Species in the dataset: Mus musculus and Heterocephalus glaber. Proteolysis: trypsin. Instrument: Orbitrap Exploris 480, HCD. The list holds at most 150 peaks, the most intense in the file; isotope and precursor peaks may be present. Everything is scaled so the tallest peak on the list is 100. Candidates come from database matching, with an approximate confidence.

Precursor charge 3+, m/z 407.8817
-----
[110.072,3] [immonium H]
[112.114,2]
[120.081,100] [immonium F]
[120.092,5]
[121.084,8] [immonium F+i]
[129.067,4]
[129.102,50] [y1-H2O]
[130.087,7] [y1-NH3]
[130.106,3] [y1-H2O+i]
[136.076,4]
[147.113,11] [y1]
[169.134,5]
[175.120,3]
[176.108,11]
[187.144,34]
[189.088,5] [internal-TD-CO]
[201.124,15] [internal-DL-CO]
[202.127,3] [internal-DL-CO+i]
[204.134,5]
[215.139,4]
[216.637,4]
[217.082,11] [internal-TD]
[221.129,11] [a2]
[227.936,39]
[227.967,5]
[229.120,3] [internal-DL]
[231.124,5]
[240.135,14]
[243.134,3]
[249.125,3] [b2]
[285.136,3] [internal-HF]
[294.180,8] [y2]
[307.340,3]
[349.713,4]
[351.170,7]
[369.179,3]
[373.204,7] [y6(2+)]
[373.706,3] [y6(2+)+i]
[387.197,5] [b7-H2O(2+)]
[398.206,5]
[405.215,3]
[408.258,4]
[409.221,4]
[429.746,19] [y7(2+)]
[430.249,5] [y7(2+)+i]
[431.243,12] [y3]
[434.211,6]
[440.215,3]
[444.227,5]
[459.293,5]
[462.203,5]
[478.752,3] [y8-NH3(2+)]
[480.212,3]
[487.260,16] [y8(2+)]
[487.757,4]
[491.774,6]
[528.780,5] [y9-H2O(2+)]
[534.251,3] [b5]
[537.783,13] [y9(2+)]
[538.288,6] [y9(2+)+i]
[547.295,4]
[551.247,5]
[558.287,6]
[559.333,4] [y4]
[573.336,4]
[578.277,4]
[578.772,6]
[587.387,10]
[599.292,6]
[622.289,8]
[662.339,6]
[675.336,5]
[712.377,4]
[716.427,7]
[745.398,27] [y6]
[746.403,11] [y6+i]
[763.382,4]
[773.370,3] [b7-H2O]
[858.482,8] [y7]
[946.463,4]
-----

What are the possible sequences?
#1 FTDLGEKHFK - 0.99

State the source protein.
Albumin (Alb, A0AAX6NVW4, Heterocephalus glaber), residues 49 to 58; the same sequence is also encoded elsewhere (other genes: 1).

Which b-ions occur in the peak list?
b2 and b5.

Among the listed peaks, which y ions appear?
y1, y2, y3, y4, y6, y7, y8 and y9.